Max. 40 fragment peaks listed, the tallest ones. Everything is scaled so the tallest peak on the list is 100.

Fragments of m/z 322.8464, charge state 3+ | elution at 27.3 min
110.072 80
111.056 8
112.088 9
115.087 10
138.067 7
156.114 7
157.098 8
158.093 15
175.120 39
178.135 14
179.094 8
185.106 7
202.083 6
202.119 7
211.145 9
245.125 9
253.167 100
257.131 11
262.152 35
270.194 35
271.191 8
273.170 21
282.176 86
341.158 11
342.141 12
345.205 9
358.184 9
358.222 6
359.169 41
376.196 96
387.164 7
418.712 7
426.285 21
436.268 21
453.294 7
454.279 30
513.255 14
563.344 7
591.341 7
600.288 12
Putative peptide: IRPSHNSR (prob. 99%)
Mods: none
Molecular formula: C39H67N17O12
Calculated mass: 965.5155 Da
Mass error: +1.9 ppm
Bonds covered: 6 of 7
Precursor neutral mass: 965.517 Da
Stretches of unproven order: I1-R2
Assigned peaks:
253.167  b2-NH3
376.196  y3
110.072  imm. H
359.169  y3-NH3
175.120  y1
262.152  y2
270.194  b2
454.279  b4
426.285  a4
436.268  b4-H2O
158.093  y1-NH3
513.255  y4
600.288  y5
257.131  y4++
358.184  y3-H2O
245.125  y2-NH3
112.088  imm. R-NH3
418.712  y7-NH3++
563.344  a5
591.341  b5
202.083  internal NS

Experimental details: organism=Homo sapiens. Note that fragmentation was by HCD.